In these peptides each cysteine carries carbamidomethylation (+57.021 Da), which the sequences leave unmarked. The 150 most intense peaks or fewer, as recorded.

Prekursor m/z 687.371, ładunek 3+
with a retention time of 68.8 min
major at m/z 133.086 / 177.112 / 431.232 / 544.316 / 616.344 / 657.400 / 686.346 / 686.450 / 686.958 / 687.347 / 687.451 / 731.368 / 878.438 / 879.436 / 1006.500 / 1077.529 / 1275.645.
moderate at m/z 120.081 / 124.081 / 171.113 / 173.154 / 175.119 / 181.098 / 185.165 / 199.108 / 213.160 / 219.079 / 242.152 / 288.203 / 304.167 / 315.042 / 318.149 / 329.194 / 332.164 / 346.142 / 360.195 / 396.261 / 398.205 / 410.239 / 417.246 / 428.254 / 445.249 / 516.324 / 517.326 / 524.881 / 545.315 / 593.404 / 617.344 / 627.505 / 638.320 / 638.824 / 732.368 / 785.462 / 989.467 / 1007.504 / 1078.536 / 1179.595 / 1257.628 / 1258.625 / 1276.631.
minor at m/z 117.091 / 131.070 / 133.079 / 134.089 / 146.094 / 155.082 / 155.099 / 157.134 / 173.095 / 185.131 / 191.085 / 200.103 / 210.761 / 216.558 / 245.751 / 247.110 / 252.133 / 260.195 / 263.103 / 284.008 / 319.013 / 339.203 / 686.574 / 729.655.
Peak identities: 878.438 y7 | 731.368 y6 | 616.344 y5 | 1077.529 y9 | 431.232 b4 | 1006.500 y8 | 544.316 b5 | 657.400 b6 | 879.436 y7 iso1 | 360.195 b3 | 1257.628 y11-H2O | 185.165 a2 | 638.320 y11++ | 332.164 int(M[Oxidation]AL) | 288.203 y2 | 1078.536 y9 iso1 | 199.108 int(PT) | 181.098 int(PT-H2O) | 732.368 y6 iso1 | 242.152 int(LQ) | 617.344 y5 iso1 | 213.160 b2 | 1007.504 y8 iso1 | 545.315 b5 iso1 | 171.113 int(PT-CO) | 398.205 int(QPTA) | 219.079 int(M[Oxidation]A) | 989.467 y8-NH3 | 175.119 y1 | 120.081 immonium F | 785.462 b7 | 593.404 b6-CH4SO | 516.324 a5 | 445.249 int(M[Oxidation]ALL) | 1258.625 y11-H2O iso1 | 417.246 y3 | 638.824 y11++ iso1 | 318.149 int(VM[Oxidation]A) | 157.134 int(AL-CO) | 200.103 int(AQ) | 339.203 int(LQP) | 247.110 int(VM[Oxidation]) | 263.103 int(FD) | 185.131 int(AL) | 191.085 int(M[Oxidation]A-CO)
Best match: IVM[Oxidation]ALLQPTAQFDAQELR, probability 0.90
Elemental formula: C91H150N24O28S | Theoretical neutral mass: 2059.0772 Da | Matched intensity: 56% | Bond coverage: 14 of 17 | Protein match: Annexin A9 (ANXA9, O76027) | Position in protein: 106-123 | Taxon: Homo sapiens | Residues whose order the peaks leave open: I1-V2, P8-T9, A14-Q15

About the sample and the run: Sample organism: Homo sapiens. Digestion was done with trypsin. Acquired with HCD fragmentation.